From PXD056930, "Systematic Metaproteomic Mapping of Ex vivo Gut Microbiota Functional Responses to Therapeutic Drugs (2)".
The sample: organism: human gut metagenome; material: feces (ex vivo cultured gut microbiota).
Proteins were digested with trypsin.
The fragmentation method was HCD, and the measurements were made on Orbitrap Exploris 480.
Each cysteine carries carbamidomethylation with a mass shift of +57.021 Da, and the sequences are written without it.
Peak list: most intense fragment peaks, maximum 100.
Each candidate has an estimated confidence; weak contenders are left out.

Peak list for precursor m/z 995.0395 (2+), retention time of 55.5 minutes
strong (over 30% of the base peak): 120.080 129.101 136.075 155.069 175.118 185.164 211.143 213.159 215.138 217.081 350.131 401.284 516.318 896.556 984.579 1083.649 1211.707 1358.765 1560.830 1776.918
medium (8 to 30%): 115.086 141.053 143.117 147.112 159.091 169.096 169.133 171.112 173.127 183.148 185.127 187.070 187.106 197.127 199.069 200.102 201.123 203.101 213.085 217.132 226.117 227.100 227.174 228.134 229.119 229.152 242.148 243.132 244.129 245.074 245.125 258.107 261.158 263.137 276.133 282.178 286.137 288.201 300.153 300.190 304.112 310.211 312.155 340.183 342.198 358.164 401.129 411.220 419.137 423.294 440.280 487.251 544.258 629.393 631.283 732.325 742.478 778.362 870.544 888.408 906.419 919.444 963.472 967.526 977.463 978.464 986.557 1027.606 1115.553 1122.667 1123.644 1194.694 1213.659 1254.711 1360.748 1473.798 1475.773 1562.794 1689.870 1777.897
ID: VLSESDFQVNQLLDILR
Est. probability: 0.99
Modified residues: none | Theoretical neutral mass: 1988.0579 Da | Bond coverage: 15 of 16 | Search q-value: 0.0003 | Neutral mass: 1988.064 Da | Residues whose order the peaks leave open: V1-L2
Fragment annotation: immonium F (120.080); int(LS-CO) (173.127); y1 (175.118); a2 (185.164); int(SE-H2O) (199.069); int(LS) (201.123); b2 (213.159); int(SE) (217.081); int(LL) (227.174); int(QV) (228.134); int(LD) (229.119); int(QL) (242.148); int(FQ) (276.133); b3-H2O (282.178); y2 (288.201); b3 (300.190); int(SES) (304.112); int(LLD) (342.198); int(SDF) (350.131); y3 (401.284); b4-H2O (411.220); int(SESD) (419.137); y4 (516.318); y5 (629.393); b6 (631.283); y6 (742.478); b7 (778.362); y7 (870.544); b8-H2O (888.408); b8 (906.419); y8 (984.579); y9 (1083.649); y10 (1211.707); y11 (1358.765); y12 (1473.798); y13 (1560.830); y14 (1689.870); y15 (1776.918)